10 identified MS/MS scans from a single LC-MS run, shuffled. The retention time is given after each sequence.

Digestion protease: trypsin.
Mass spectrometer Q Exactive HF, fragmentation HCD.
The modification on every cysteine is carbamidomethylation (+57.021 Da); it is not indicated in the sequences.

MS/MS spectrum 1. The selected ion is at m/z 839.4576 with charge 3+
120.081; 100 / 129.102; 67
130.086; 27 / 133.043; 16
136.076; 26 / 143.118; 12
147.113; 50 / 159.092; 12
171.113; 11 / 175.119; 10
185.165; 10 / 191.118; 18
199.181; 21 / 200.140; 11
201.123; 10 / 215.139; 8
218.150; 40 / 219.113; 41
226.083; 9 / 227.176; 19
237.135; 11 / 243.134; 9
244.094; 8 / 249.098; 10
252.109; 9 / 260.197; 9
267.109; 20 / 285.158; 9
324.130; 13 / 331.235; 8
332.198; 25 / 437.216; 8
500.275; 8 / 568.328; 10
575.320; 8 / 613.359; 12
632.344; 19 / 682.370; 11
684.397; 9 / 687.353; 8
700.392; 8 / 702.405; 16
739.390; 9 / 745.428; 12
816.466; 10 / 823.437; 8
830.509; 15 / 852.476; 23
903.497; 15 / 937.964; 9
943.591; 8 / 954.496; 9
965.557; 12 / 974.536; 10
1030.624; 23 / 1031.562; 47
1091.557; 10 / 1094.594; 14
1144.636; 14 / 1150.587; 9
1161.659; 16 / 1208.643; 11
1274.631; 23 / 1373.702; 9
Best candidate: FAIVHNGIIENFMSLKEELIAK
Match confidence: very strong, 99%
Peak assignments: 120.081 immonium F, 129.102 y1-H2O+, 147.113 y1+, 219.113 b2+, 218.150 y2+, 130.086 y1-NH3+, 332.198 b3+, 1030.624 y9+, 852.476 b8+, 199.181 int. II-CO, 227.176 int. II, 191.118 a2+, 702.405 y6+, 1161.659 y10+, 830.509 y7+, 1144.636 y10-NH3+, 1094.594 b10+, 965.557 b9+, 143.118 int. GI-CO, 682.370 b6+, 237.135 int. VH, 1208.643 b11+, 171.113 int. GI, 200.140 y2-H2O+, 201.123 y2-NH3+, 568.328 b5+, 739.390 b7+, 243.134 int. IE, 285.158 int. NGI, 252.109 int. HN, 226.083 int. EN-H2O, 684.397 y6-H2O+, 244.094 int. EN, 331.235 y3+, 215.139 int. IE-CO, 943.591 y8+, 500.275 int. LKEE
RT: 44.3 min

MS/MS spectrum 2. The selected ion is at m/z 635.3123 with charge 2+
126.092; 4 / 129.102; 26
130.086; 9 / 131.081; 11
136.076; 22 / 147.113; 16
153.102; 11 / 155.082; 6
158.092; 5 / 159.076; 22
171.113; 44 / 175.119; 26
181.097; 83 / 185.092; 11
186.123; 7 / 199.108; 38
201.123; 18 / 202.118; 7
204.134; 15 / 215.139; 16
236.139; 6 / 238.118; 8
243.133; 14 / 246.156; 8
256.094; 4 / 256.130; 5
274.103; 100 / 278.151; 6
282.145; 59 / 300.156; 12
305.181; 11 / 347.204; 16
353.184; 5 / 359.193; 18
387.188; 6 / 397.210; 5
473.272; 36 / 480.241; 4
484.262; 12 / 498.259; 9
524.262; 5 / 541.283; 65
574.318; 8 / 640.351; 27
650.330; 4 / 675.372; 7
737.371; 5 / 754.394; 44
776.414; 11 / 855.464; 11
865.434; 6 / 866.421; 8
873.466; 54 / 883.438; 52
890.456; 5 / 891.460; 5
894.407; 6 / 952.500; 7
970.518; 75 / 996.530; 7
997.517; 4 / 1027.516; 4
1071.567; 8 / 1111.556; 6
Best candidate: TGDIENVGHTAR
Match confidence: very strong, 99%
Peak assignments: 274.103 b3+, 541.283 y5+, 883.438 y8+, 754.394 y7+, 640.351 y6+, 175.119 y1+, 159.076 b2+, 359.193 a4+, 347.204 y3+, 484.262 y4+, 131.081 a2+, 246.156 y2+, 996.530 y9+, 387.188 b4+, 865.434 y8-H2O+, 1111.556 y10+, 737.371 y7-NH3+, 158.092 y1-NH3+, 524.262 y5-NH3+, 256.094 b3-H2O+
RT: 13.3 min

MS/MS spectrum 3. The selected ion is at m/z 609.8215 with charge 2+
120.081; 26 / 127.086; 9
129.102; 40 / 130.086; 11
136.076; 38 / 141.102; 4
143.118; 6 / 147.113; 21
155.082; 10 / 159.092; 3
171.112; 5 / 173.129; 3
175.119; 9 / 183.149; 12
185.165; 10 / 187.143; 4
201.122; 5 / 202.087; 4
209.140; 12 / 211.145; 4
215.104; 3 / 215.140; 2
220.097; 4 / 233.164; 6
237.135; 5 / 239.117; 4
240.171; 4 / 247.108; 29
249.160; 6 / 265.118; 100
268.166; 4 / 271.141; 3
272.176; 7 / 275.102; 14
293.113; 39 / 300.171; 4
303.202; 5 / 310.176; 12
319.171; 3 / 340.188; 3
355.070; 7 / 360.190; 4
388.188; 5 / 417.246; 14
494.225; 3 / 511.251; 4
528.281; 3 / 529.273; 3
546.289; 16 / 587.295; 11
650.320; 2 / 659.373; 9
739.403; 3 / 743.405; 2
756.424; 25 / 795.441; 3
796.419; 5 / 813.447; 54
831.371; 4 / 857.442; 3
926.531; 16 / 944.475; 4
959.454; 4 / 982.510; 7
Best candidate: EYIGPIENGVK
Match confidence: very strong, 99%
Peak assignments: 265.118 a2+, 813.447 y8+, 129.102 y1-H2O+, 293.113 b2+, 136.076 immonium Y, 756.424 y7+, 147.113 y1+, 926.531 y9+, 546.289 y5+, 275.102 b2-H2O+, 417.246 y4+, 183.149 int. PI-CO, 130.086 y1-NH3+, 155.082 int. GP, 127.086 int. GP-CO, 659.373 y6+, 143.118 int. IG-CO, 388.188 b3-H2O+, 171.112 int. IG, 303.202 y3+, 796.419 y8-NH3+, 268.166 int. IGP, 511.251 int. PIENG, 211.145 int. PI, 340.188 int. PIE, 271.141 int. NGV, 528.281 y5-H2O+, 739.403 y7-NH3+, 795.441 y8-H2O+
RT: 24.1 min

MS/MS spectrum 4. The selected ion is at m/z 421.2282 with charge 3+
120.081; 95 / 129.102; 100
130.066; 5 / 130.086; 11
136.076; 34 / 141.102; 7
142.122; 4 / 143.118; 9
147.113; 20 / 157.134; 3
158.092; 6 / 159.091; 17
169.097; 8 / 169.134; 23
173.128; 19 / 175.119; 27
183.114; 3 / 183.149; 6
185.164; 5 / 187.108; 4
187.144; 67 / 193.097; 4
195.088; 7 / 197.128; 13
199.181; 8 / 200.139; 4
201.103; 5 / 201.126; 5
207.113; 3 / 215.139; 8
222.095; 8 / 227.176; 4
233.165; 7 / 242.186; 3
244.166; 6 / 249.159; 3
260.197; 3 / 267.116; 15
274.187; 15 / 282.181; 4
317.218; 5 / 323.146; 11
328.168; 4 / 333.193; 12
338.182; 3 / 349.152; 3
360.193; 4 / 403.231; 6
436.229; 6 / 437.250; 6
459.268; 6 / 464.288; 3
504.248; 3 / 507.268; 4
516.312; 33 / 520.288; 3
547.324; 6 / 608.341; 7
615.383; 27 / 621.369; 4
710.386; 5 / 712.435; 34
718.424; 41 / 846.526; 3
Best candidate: GHQLAFGSFGIK
Match confidence: very strong, 99%
Peak assignments: 129.102 y1-H2O+, 120.081 immonium F, 147.113 y1+, 323.146 b3+, 130.086 y1-NH3+, 195.088 b2+, 608.341 y6+, 436.229 b4+, 317.218 y3+, 507.268 b5+, 242.186 y2-H2O+, 464.288 y4+, 349.152 int. GSFG, 260.197 y2+
RT: 30.6 min

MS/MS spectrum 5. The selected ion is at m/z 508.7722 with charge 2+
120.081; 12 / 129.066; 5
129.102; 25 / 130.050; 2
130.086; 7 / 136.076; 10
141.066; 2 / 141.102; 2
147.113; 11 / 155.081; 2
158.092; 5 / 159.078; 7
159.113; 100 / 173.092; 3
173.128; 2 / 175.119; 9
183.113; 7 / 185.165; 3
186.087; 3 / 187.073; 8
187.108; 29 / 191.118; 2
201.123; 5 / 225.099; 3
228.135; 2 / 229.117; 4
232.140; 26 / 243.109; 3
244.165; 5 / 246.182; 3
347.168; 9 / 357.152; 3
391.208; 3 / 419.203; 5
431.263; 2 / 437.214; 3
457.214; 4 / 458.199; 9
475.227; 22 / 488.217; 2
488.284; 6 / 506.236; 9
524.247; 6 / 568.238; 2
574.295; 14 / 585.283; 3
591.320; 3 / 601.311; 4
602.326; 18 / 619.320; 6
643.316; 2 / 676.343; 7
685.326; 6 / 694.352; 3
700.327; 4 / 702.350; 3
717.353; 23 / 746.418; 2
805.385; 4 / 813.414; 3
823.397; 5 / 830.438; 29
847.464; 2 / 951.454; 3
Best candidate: SVLDNGGQVK
Match confidence: very strong, 99%
Peak assignments: 159.113 a2+, 830.438 y8+, 187.108 b2+, 129.102 y1-H2O+, 717.353 y7+, 602.326 y6+, 147.113 y1+, 130.086 y1-NH3+, 488.284 y5+, 158.092 int. GQ-CO, 201.123 int. LD-CO, 700.327 y7-NH3+, 229.117 int. LD, 246.182 y2+, 813.414 y8-NH3+, 357.152 int. NGGQ, 243.109 int. GGQ, 186.087 int. GQ, 228.135 int. QV, 431.263 y4+
RT: 15.7 min

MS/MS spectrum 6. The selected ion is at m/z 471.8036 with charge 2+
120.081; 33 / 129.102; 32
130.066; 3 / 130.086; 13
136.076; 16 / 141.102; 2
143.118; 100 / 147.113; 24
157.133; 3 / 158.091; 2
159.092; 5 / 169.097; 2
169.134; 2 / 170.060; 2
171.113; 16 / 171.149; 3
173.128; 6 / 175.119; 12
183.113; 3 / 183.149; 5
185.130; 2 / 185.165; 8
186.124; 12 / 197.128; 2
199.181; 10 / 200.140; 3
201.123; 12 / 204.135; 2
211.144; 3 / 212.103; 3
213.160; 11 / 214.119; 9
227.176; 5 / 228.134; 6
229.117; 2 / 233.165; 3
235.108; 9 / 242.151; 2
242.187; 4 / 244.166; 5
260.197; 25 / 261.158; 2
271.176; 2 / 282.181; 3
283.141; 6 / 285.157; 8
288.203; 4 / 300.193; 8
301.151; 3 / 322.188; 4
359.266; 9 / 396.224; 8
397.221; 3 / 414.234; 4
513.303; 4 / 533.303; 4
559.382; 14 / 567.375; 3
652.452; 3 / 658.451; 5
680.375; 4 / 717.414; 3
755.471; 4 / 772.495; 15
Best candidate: GINVSIVLK
Match confidence: very strong, 99%
Peak assignments: 143.118 a2+, 129.102 y1-H2O+, 260.197 y2+, 147.113 y1+, 171.113 b2+, 772.495 y7+, 559.382 y5+, 130.086 y1-NH3+, 201.123 int. SI, 186.124 int. NV-CO, 213.160 int. IV, 359.266 y3+, 214.119 int. NV, 300.193 int. VSI, 285.157 b3+, 185.165 int. IV-CO, 173.128 int. SI-CO, 228.134 int. IN, 283.141 int. NVS-H2O, 658.451 y6+, 414.234 int. INVS, 755.471 y7-NH3+, 242.187 y2-H2O+, 282.181 int. VSI-H2O, 301.151 int. NVS, 200.140 int. IN-CO, 183.113 int. SI-H2O
RT: 32.1 min

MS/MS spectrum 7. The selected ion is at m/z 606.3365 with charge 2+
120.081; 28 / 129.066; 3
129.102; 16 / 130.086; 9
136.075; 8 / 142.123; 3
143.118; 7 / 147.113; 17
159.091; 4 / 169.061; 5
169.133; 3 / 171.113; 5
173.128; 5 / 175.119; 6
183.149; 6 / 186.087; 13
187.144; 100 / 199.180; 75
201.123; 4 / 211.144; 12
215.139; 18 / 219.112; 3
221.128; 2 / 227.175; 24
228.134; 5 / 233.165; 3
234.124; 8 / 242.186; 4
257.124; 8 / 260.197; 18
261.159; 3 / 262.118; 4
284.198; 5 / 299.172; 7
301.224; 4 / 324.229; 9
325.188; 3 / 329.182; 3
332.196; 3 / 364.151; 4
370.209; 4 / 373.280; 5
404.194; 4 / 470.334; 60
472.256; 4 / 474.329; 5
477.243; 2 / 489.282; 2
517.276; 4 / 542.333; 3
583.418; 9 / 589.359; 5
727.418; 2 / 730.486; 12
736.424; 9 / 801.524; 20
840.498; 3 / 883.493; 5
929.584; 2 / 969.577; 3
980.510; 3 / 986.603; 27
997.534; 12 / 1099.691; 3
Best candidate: TLNFFDTLLK
Match confidence: very strong, 99%
Peak assignments: 187.144 a2+, 120.081 immonium F, 215.139 b2+, 260.197 y2+, 147.113 y1+, 129.102 y1-H2O+, 997.534 y8+, 130.086 y1-NH3+, 736.424 y6+, 883.493 y7+, 474.329 y4+, 589.359 y5+, 373.280 y3+, 364.151 int. FDT, 242.186 y2-H2O+, 980.510 y8-NH3+, 329.182 b3+
RT: 45.3 min

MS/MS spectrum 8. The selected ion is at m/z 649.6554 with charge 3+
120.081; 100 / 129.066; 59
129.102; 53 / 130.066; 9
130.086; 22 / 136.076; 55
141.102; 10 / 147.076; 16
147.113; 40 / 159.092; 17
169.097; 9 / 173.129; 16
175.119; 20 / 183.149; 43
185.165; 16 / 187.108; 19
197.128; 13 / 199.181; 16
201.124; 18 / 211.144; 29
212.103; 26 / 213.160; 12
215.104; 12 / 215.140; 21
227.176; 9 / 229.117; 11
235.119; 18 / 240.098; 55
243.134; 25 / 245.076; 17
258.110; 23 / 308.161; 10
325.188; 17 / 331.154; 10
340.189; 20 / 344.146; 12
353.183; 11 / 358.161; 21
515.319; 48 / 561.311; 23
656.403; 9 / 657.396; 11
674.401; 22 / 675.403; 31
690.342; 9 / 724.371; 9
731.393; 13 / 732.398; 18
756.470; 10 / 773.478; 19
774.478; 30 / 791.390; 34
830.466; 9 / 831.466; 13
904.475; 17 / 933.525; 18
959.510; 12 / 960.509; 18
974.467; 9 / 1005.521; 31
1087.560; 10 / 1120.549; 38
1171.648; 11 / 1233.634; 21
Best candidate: EQLEDVLDTLTEREEK
Match confidence: very strong, 99%
Peak assignments: 240.098 b2-H2O+, 129.102 y1-H2O+, 147.113 y1+, 1120.549 y9+, 791.390 y6+, 1005.521 y8+, 258.110 b2+, 130.086 y1-NH3+, 1233.634 y10+, 358.161 int. LED, 904.475 y7+, 344.146 int. EDV, 353.183 b3-H2O+, 130.066 y2-NH3++, 690.342 y5+, 724.371 y12++
RT: 37.9 min

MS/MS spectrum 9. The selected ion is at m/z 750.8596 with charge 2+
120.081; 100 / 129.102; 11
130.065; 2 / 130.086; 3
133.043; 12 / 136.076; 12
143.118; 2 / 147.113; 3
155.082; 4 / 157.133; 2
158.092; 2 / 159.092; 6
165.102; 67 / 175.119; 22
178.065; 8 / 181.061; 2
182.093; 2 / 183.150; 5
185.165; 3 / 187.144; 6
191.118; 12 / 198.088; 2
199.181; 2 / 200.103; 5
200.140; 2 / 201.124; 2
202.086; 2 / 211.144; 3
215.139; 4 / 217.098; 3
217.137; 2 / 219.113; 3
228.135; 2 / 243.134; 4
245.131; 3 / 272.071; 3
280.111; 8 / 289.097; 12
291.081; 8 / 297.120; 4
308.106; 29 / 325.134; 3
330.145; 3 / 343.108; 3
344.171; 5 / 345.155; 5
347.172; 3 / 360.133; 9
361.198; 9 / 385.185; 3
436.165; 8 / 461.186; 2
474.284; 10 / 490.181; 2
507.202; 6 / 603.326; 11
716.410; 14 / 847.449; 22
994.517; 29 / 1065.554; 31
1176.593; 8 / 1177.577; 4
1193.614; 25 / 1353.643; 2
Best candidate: FCQAFMLELWR
Match confidence: very strong, 99%
Peak assignments: 120.081 immonium F, 1065.554 y8+, 308.106 b2+, 994.517 y7+, 1193.614 y9+, 847.449 y6+, 175.119 y1+, 716.410 y5+, 133.043 immonium C(cam), 289.097 int. CQ, 191.118 int. AF-CO, 603.326 y4+, 474.284 y3+, 361.198 y2+, 360.133 int. CQA, 436.165 b3+, 280.111 a2+, 1176.593 y9-NH3+, 159.092 immonium W, 507.202 b4+, 344.171 y2-NH3+, 200.103 int. QA, 215.139 int. LE-CO, 243.134 int. LE, 347.172 int. QAF, 219.113 int. AF, 245.131 int. ML, 158.092 y1-NH3+, 217.137 int. ML-CO, 490.181 b4-NH3+, 1353.643 y10+
RT: 45.7 min

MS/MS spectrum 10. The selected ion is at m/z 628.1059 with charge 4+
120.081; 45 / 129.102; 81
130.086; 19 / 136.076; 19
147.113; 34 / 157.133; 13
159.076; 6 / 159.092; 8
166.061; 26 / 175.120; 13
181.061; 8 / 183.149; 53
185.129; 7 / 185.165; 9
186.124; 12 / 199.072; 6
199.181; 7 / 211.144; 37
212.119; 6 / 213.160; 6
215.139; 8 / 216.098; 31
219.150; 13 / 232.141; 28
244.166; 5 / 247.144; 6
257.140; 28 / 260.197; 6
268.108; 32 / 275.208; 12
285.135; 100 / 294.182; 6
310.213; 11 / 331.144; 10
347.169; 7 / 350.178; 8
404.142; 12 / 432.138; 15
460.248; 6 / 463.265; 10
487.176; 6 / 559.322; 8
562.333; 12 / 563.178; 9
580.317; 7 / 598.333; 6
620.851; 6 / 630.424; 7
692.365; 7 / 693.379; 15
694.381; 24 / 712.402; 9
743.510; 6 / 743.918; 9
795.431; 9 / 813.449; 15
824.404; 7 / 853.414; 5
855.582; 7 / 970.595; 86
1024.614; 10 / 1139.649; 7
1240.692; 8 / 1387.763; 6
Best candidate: SQGKPLTTPIVFTDGSHIELLKK
Match confidence: very strong, 99%
Peak assignments: 129.102 y1-H2O+, 120.081 immonium F, 147.113 y1+, 216.098 b2+, 694.381 y12++, 130.086 y1-NH3+, 813.449 b8+, 275.208 y2+, 310.213 int. PIV, 1024.614 y9+, 463.265 y12+++, 795.431 b8-H2O+, 712.402 b7+, 743.918 y13++, 1240.692 y11+, 1139.649 y10+, 630.424 y5+, 620.851 y11++, 743.510 y6+, 1387.763 y12+, 199.072 b2-NH3+
RT: 31.6 min